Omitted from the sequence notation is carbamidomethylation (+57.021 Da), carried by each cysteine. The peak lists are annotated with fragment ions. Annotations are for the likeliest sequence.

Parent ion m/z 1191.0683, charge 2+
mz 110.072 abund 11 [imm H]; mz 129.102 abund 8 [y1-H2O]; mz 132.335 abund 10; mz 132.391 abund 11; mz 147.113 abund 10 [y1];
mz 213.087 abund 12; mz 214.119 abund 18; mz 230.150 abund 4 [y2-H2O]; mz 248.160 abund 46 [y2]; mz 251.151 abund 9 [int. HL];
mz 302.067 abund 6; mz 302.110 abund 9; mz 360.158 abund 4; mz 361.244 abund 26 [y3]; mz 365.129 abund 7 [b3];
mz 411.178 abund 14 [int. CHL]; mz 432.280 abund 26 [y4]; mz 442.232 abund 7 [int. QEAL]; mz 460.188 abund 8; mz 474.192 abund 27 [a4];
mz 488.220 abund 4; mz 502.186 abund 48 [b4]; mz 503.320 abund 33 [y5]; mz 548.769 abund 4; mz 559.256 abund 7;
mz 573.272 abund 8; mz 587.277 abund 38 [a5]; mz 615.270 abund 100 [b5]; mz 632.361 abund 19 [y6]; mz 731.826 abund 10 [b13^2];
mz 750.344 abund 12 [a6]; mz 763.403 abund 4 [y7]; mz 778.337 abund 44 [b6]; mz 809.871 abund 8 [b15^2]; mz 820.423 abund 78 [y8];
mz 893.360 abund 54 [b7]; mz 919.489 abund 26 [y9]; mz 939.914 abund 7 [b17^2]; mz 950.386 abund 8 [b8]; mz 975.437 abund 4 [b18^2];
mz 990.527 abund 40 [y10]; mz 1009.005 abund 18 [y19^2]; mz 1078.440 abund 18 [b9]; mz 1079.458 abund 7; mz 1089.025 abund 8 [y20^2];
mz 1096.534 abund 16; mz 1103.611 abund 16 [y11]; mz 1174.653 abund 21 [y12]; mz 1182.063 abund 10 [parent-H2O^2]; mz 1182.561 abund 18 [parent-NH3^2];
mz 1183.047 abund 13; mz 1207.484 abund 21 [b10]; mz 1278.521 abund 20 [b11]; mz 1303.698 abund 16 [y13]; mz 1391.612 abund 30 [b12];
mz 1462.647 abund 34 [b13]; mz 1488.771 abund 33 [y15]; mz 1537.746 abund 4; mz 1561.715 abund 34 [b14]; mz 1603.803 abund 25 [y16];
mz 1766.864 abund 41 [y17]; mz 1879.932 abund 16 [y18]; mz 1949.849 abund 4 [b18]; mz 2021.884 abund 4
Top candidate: GFCHLYDGQEALAVGMEAAITK
Est. probability: 0.99
Formula: C104H161N27O33S2
Mass error: +1.2 ppm
Bonds covered: 20 of 21
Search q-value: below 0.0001
Order not fixed by the main ion series: G1-F2

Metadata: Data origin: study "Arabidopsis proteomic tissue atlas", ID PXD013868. The sample comes from Arabidopsis thaliana. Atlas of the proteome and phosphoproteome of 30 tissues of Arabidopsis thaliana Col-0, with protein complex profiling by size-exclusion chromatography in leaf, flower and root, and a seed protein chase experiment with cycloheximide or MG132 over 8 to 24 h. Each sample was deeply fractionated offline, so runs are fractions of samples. Conditions of this sample: strain: Columbia-0; genotype: wild type. Digested with trypsin. Acquired on Q Exactive HF with HCD.